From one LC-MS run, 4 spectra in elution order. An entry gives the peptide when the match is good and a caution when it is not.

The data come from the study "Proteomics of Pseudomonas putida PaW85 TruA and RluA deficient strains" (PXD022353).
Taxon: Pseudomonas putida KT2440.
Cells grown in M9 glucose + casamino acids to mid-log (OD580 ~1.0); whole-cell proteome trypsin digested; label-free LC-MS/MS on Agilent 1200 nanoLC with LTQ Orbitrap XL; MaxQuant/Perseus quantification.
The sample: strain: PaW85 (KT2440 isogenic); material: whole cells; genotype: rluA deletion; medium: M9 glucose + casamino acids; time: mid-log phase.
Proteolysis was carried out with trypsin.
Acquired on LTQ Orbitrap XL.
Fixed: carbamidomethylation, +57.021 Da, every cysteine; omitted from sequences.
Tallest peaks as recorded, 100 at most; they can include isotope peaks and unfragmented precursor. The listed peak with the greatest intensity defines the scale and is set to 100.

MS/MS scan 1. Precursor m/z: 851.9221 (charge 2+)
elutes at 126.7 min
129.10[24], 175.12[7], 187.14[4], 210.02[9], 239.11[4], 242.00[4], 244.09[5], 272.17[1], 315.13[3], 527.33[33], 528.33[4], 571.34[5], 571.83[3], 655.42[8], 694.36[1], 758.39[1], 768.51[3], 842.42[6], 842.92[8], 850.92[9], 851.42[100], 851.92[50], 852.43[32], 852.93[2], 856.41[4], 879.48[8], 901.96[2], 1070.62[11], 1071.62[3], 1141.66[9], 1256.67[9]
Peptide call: GEGAMDAGNMLKPALAR isolated at M+1
Probability: 99%
Not ruled out: -
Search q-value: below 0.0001
What each peak is:
  175.12 y1
  527.33 y5
  655.42 y6
  768.51 y7
  1070.62 y10
  1141.66 y11
  571.34 y11^2
  1256.67 y12
  694.36 y13^2
  758.39 y15^2
  244.09 b3
  315.13 b4
  842.42 p-18^2
  842.92 p-17^2
  851.42 p^2
  528.33 y5+i
  851.92 p^2+i
  852.43 p^2+2i
  852.93 p^2+3i

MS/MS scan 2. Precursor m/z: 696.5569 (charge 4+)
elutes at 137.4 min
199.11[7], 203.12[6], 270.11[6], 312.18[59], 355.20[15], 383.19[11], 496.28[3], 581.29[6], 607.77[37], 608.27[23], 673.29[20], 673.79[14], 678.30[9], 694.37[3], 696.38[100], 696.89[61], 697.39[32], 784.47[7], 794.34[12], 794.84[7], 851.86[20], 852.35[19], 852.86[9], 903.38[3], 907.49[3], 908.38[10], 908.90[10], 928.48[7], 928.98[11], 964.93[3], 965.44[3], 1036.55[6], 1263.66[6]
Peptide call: AN[Deamidated]HGHDRAYGDDQWTERASEYFR isolated at M+1
Probability: 20%
Not ruled out: ANHGHDRAYGDDQWTERASEYFR isolated at M+2, 15%
What each peak is under the best match:
  928.48 y7

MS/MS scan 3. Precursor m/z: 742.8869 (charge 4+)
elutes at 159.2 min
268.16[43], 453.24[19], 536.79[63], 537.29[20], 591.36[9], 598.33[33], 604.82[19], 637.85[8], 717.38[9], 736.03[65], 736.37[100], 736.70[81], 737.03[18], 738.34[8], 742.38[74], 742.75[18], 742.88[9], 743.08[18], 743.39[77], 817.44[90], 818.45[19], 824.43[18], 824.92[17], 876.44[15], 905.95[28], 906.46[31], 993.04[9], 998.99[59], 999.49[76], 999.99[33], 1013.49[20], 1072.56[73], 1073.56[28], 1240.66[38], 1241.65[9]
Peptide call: ANAPVPAAAEEPQAAAPVAPAPSAPEPSLFK isolated at M+2
Probability: 60%
Not ruled out: -
What each peak is:
  817.44 y7
  1072.56 y10
  536.79 y10^2
  1240.66 y12
  453.24 b5
  742.38 p^4
  268.16 APV internal
  537.29 y10^2+i
  818.45 y7+i
  1073.56 y10+i
  1241.65 y12+i

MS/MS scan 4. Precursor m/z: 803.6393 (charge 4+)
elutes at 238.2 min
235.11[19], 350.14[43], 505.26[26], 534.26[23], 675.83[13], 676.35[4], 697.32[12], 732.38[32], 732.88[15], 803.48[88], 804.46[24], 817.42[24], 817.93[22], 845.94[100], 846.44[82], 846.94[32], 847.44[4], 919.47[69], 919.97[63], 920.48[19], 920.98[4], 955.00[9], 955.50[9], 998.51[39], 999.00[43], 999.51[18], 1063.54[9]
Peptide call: AYDLAYATDTESAFGGIIAFNRELDGETAK isolated at M+2
Probability: 90%
Not ruled out: -
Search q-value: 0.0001
What each peak is:
  505.26 y5
  675.83 y12^2
  732.38 y13^2
  817.42 y15^2
  845.94 y16^2
  919.47 y17^2
  955.00 y18^2
  998.51 y19^2
  235.11 b2
  350.14 b3
  534.26 b5
  697.32 b6
  732.88 y13^2+i
  817.93 y15^2+i
  846.44 y16^2+i
  846.94 y16^2+2i
  847.44 y16^2+3i
  919.97 y17^2+i
  920.48 y17^2+2i
  920.98 y17^2+3i
  955.50 y18^2+i
  999.00 y19^2+i
  999.51 y19^2+2i